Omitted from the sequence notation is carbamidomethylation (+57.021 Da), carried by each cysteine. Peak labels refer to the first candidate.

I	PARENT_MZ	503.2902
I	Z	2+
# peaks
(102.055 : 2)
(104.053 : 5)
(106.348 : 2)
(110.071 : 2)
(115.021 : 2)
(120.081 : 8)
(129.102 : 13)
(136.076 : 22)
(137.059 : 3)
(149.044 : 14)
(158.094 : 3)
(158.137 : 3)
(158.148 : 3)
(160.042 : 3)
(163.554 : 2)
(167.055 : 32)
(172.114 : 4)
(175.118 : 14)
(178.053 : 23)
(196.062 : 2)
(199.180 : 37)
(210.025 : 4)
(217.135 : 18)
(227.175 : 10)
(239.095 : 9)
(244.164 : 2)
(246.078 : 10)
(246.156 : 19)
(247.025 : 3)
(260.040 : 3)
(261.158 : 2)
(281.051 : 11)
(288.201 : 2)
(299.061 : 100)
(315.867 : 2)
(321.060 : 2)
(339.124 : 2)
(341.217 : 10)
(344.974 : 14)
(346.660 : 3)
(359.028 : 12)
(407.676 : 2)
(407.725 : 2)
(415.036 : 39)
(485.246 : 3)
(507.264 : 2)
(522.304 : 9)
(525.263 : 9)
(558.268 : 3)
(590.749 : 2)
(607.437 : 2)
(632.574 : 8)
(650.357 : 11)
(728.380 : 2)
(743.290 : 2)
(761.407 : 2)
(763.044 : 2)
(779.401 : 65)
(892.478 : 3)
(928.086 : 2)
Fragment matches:
ion	m/z
immonium E	102.06
immonium Y	136.08
y1-NH3	158.09
y1	175.12
a2	199.18
b2	227.18
y2	288.20
y4	522.30
y5	650.36
y6	779.40
y7	892.48
Possible sequences:
- LIEQYALR: 0.99
Formula: C46H76N12O13; Theoretical neutral mass: 1004.5655 Da; Share of listed intensity explained: 29%; Source protein: Gamma-taxilin (TXLNG, Q9NUQ3); Measured neutral mass: 1004.566 Da

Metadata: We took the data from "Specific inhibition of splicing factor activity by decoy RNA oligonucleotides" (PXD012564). organism=Homo sapiens. Experimental condition: strain: HEK293; material: nuclear extract; extract: biotinylated RNA oligonucleotide pull-down. Proteins were proteolysed with trypsin. Measured on Q Exactive. Processing: isotope clusters collapsed and converted to charge 1; other peaks left as measured.